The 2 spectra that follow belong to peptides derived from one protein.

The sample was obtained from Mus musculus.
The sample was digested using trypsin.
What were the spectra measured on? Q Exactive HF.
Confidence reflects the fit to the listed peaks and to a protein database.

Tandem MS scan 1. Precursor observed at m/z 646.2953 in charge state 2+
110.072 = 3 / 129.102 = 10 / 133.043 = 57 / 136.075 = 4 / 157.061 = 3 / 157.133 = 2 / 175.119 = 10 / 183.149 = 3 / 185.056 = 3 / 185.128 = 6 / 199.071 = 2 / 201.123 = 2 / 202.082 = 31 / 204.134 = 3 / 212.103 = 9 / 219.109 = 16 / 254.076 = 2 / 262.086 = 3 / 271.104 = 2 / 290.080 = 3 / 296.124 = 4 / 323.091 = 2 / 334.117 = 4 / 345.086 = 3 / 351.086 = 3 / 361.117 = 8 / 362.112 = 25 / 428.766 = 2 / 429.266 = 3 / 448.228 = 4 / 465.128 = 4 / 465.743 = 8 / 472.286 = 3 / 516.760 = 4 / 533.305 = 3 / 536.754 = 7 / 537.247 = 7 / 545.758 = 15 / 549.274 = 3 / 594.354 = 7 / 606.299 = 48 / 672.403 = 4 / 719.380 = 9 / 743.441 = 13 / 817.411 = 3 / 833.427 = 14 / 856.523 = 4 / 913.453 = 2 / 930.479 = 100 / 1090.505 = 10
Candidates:
* SNC[+57.0215]PNIGTSWR | 99%
What each peak is: [(930.479, "y8"), (133.043, "imm. C(cam)"), (606.299, "y5"), (202.082, "b2"), (362.112, "b3"), (545.758, "y9²⁺"), (833.427, "y7"), (175.119, "y1"), (1090.505, "y9"), (719.380, "y6"), (212.103, "internal PN"), (465.743, "y8²⁺"), (537.247, "y9-NH3²⁺"), (536.754, "y9-H2O²⁺"), (334.117, "a3"), (448.228, "y3"), (185.056, "b2-NH3"), (549.274, "y4"), (345.086, "b3-NH3"), (913.453, "y8-NH3")]

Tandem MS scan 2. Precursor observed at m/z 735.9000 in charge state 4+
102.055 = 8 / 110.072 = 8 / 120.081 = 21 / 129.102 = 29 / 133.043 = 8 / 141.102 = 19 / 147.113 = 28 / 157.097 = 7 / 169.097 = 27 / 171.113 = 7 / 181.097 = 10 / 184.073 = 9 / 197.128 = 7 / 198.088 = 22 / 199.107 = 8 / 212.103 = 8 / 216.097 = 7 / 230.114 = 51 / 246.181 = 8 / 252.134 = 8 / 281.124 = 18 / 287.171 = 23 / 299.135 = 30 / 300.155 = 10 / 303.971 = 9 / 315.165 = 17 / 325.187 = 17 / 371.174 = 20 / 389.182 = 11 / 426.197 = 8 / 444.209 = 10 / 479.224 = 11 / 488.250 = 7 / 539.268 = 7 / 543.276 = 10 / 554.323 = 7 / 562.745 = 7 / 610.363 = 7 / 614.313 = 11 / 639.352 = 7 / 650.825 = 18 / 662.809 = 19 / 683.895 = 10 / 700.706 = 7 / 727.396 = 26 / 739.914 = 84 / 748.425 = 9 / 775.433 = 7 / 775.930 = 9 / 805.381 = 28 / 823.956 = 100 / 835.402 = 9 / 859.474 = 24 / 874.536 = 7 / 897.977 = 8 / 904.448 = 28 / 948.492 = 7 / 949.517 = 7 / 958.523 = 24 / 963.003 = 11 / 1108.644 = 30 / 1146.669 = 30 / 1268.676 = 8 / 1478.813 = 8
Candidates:
* ASGVEVALPSNPTAPAPLC[+57.0215]PHGPTLLFVK | 99%
What each peak is: [(823.956, "y15²⁺"), (739.914, "y13²⁺"), (1108.644, "y10"), (299.135, "internal PSN"), (129.102, "y1-H2O"), (147.113, "y1"), (169.097, "internal AP"), (727.396, "b8"), (859.474, "y16²⁺"), (958.523, "y18²⁺"), (287.171, "a4"), (198.088, "b3-H2O"), (120.081, "imm. F"), (371.174, "internal PLC[+57.0215]"), (141.102, "internal AP-CO"), (281.124, "internal PSN-H2O"), (315.165, "b4"), (614.313, "b7"), (543.276, "b6"), (444.209, "b5"), (181.097, "internal PT-H2O"), (300.155, "internal EVA"), (775.930, "y14²⁺ M+1"), (1478.813, "y13"), (246.181, "y2"), (199.107, "internal PT"), (133.043, "imm. C(cam)"), (1268.676, "y11"), (212.103, "internal NP"), (426.197, "b5-H2O"), (110.072, "imm. H"), (102.055, "imm. E"), (775.433, "y14²⁺"), (171.113, "internal VA"), (639.352, "y18³⁺"), (157.097, "internal GV"), (216.097, "b3"), (874.536, "y8"), (197.128, "y3²⁺"), (949.517, "y18-H2O²⁺")]

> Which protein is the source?
rRNA N(6)-adenosine-methyltransferase ZCCHC4 (Zcchc4, Q8BKW4).

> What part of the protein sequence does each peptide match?
ASGVEVALPSNPTAPAPLCPHGPTLLFVK (21-49), SNCPNIGTSWR (454-464).

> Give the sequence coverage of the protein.
Covered residues: 40/512 (8%).